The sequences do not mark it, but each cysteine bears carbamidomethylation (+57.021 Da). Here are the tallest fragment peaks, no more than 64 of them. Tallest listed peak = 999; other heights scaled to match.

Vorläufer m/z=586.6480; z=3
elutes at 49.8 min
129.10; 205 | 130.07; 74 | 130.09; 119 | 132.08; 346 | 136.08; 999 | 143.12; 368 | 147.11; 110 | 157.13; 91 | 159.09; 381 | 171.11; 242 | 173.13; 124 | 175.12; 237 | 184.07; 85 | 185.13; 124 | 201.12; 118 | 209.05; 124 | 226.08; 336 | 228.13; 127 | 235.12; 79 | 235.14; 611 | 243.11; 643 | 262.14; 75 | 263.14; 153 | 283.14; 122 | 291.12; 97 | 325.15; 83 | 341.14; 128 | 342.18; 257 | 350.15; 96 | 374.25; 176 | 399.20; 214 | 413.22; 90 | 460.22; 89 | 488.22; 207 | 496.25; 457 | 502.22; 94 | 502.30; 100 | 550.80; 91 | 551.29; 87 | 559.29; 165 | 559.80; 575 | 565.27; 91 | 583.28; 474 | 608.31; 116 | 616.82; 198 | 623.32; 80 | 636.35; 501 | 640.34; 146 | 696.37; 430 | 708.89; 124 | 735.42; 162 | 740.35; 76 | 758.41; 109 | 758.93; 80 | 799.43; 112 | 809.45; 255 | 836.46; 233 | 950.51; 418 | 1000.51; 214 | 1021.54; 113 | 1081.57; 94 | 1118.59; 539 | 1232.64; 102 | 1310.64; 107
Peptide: NQVALNPANTVFDAKR [confident]
Calculated mass: 1756.9220 Da
Mass error: +0.1 ppm
Cleavages seen: 12 of 15
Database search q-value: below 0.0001
Source protein: Uncharacterized protein (A0A7M7T795)
Annotation:
ion	m/z
y1	175.12
b2-NH3	226.08
b2	243.11
internal NPA	283.14
b3-NH3	325.15
b3	342.18
y3	374.25
b4	413.22
y10-H2O^2+	550.80
y10-NH3^2+	551.29
y10^2+	559.80
y11-NH3^2+	608.31
y11^2+	616.82
b6-NH3	623.32
y5	636.35
b6	640.34
y13^2+	708.89
y6	735.42
y14^2+	758.41
y7	836.46
y8	950.51
y9	1021.54
y10	1118.59
y11	1232.64
Likely co-fragmented peptide: VYWDNGSQIISPHDK, 3+, precursor 586.95. Ions: y1 147.11, y2 262.14, b2 263.14, y3 399.20, y4 496.25, y5 583.28, y6 696.37, y7 809.45, y10 1081.57, y12 1310.64

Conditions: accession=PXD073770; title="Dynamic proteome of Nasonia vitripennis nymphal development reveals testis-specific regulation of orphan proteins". The sample was obtained from Nasonia vitripennis. Digestion of the proteins employed trypsin. Data acquired on Q Exactive HF.